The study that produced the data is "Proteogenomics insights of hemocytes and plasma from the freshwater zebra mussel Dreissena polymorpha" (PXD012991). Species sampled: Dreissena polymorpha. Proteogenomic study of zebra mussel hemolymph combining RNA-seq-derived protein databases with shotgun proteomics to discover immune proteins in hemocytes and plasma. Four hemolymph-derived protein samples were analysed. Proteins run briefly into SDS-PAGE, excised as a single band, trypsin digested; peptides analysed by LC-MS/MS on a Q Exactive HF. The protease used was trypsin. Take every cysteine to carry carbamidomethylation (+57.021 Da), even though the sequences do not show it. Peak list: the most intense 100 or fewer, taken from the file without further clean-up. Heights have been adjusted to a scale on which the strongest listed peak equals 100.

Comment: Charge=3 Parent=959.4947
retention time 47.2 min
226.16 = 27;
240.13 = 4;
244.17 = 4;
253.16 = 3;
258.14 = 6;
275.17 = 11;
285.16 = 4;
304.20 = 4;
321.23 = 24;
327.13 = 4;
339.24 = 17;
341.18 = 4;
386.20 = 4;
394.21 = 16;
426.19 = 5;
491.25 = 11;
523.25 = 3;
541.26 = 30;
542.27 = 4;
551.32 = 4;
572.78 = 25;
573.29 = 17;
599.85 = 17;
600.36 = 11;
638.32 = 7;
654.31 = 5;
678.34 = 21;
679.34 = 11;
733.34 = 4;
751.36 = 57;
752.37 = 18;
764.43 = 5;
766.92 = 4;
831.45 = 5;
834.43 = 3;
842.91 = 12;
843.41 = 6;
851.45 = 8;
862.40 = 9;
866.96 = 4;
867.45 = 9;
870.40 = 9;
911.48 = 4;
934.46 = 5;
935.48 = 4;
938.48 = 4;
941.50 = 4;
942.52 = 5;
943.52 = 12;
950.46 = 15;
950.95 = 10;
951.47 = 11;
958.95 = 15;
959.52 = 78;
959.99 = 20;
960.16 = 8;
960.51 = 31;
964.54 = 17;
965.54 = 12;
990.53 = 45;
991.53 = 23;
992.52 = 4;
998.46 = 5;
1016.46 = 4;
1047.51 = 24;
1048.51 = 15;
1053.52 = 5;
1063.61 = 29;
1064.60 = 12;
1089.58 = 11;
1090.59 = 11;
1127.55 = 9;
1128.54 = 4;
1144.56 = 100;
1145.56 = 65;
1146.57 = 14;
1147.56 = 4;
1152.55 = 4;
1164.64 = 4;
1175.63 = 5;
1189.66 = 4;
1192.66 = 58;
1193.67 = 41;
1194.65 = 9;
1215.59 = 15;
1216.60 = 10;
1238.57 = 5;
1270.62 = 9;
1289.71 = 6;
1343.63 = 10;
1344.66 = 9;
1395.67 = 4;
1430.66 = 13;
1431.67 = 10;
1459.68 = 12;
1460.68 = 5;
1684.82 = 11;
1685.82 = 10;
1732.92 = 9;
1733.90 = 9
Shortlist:
1. KPLPDNVSIVEPKDEAPPAQPYSEQK | 0.99
Modifications: none | Precursor mass error: +0.7 ppm | Intensity explained: 66% | Backbone bonds with an ion: 19 of 25 | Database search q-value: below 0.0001 | Precursor neutral mass: 2875.462 Da
Annotated peaks:
b2 226.16
y2-NH3 258.14
y2 275.17
b3-H2O 321.23
internal PDN 327.13
b3 339.24
internal PKD 341.18
y3-H2O 386.20
internal PPAQ 394.21
y4 491.25
internal PKDEA 541.26
internal PKDEA 13C 542.27
b5 551.32
y10^2 572.78
y10^2 13C 573.29
y5 654.31
y6-H2O 733.34
y6 751.36
y6 13C 752.37
b7 764.43
b14^2 766.92
b15^2 831.45
b8-NH3 834.43
y15^2 842.91
y15^2 13C 843.41
b8 851.45
y7-NH3 862.40
b16^2 866.96
y8 950.46
y8 13C 951.47
b9 964.54
b9 13C 965.54
b19-H2O^2 990.53
y9 1047.51
y9 13C 1048.51
b10 1063.61
y10-NH3 1127.55
y10-NH3 13C 1128.54
y10 1144.56
y10 13C 1145.56
y10 13C2 1146.57
y10 13C3 1147.56
b11-NH3 1175.63
b11 1192.66
b11 13C 1193.67
y11 1215.59
y11 13C 1216.60
b12 1289.71
y12 1344.66
y13 1459.68
y13 13C 1460.68
y15 1684.82
y15 13C 1685.82
b16 1732.92